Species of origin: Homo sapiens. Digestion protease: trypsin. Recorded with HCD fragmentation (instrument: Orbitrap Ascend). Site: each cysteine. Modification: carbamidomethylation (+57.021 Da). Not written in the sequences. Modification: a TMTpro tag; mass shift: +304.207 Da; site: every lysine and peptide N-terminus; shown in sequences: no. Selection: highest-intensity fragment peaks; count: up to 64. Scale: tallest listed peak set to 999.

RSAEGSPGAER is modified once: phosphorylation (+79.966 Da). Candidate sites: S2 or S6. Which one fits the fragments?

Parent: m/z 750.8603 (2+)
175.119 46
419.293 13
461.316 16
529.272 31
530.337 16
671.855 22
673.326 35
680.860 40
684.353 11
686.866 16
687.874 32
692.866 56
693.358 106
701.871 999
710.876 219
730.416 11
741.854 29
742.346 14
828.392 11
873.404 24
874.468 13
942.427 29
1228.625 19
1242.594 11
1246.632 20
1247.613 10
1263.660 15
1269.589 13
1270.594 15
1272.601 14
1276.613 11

Agreement with y7 at 673.326, b4 at 828.392 and y9 at 873.404 is found for S2 but not for S6. Localized to S2: RS[+79.9663]AEGSPGAER.

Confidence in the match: 0.99
Annotation:
175.12	y1
461.32	b1
529.27	y5
530.34	b2-H3PO4
673.33	y7
701.87	p-H3PO4^2
730.42	b4-H3PO4
741.85	p-H2O^2
742.35	p-NH3^2
828.39	b4
873.40	y9
874.47	b6-H3PO4
942.43	y10-H3PO4
1228.63	b10-H3PO4